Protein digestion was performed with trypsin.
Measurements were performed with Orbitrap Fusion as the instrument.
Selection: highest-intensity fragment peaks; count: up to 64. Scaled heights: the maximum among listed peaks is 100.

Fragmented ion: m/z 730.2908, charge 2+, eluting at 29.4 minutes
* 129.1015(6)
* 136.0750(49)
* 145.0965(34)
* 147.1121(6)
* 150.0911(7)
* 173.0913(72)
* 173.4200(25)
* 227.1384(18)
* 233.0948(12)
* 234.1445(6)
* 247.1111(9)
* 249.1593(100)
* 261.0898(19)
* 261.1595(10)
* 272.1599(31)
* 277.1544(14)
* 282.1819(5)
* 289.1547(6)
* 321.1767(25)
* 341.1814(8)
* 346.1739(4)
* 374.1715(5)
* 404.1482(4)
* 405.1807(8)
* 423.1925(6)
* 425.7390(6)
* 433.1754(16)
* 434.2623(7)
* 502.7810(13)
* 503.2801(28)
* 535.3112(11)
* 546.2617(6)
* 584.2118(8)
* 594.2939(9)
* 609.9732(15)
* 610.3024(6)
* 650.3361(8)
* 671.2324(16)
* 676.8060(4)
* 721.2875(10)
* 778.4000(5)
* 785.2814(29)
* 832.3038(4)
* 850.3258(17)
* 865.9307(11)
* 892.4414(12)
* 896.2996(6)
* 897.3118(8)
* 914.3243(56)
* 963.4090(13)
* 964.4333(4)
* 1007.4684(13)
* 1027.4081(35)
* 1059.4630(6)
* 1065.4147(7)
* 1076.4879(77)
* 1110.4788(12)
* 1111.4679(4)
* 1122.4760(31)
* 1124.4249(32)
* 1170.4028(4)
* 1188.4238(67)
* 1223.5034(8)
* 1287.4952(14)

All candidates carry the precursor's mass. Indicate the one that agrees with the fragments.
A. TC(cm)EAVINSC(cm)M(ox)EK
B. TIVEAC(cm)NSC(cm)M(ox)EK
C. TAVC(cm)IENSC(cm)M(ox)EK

C, TAVC(cm)IENSC(cm)M(ox)EK.

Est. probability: 0.99
Ions assigned: 147.1121 y1 | 423.1925 y3 | 584.2118 y4 | 671.2324 y5 | 785.2814 y6 | 914.3243 y7 | 1027.4081 y8 | 1188.4238 y9 | 1287.4952 y10 | 173.0913 b2 | 272.1599 b3 | 433.1754 b4 | 546.2617 b5 | 129.1015 y1-H2O | 405.1807 y3-H2O | 850.3258 y7-CH4SO | 896.2996 y7-H2O | 897.3118 y7-NH3 | 963.4090 y8-CH4SO | 1124.4249 y9-CH4SO | 1170.4028 y9-H2O | 145.0965 a2 | 721.2875 parent-H2O²⁺ | 404.1482 int(C(cm)IE)